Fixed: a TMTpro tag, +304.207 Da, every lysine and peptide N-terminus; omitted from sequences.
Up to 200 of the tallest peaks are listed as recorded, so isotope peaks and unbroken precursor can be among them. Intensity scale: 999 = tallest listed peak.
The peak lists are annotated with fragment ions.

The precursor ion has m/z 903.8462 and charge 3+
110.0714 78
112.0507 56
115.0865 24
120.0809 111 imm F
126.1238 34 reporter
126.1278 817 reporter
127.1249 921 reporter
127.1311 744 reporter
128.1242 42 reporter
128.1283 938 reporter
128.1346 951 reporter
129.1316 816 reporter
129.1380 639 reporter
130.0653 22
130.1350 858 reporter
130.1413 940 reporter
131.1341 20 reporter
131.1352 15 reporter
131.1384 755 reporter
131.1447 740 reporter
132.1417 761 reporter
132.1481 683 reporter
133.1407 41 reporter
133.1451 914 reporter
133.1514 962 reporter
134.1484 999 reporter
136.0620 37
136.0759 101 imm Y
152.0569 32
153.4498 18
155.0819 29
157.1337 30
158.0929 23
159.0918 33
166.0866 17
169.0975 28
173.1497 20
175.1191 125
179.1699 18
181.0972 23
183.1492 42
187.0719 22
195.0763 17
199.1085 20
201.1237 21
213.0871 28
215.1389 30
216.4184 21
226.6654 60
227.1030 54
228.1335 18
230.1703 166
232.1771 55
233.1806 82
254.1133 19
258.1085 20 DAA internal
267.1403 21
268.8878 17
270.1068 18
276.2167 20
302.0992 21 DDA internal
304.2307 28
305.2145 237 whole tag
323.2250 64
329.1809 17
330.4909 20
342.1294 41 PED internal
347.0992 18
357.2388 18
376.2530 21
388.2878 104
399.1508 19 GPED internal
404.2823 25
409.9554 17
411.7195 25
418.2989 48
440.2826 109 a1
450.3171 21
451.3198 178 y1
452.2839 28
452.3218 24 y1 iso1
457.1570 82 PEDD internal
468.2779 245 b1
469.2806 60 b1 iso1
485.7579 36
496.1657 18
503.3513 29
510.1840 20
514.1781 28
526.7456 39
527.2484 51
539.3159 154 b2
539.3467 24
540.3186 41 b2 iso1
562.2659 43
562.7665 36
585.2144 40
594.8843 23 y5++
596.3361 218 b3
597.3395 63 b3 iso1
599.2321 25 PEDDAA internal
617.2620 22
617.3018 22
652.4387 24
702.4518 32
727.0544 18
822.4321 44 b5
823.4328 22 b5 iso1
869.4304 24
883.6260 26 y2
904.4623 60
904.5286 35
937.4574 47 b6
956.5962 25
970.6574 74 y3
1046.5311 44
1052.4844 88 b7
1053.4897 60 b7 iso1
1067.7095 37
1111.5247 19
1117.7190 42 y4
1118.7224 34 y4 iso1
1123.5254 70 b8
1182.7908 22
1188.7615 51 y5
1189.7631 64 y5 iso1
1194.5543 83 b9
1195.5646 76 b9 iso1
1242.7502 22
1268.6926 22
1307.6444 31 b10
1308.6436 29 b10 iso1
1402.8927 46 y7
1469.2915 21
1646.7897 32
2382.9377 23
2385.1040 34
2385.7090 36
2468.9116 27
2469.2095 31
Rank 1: YAGPEDDAAITLAFSKK (0.99)
Modifications: only the fixed ones
Monoisotopic mass: 2708.5207 Da
Intensity explained: 85%
From protein: DNA topoisomerase 2-beta (TOP2B, Q02880)
Location: 661-677
Taxon: Homo sapiens
Observed mass: 2708.517 Da

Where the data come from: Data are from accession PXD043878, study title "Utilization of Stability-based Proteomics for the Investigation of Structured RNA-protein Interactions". Source organism: Homo sapiens. LNCaP nuclear lysates treated with RNA ligands; SPROX, TPP or triple helix pulldown; iFASP digestion, TMT 16-plex labelling, offline C18 cleanup; LC-MS/MS on Orbitrap Exploris 480. Sample details: strain: LNCaP; material: nuclear lysate. Protease used: trypsin. Which instrument and fragmentation? Orbitrap Exploris 480 and HCD.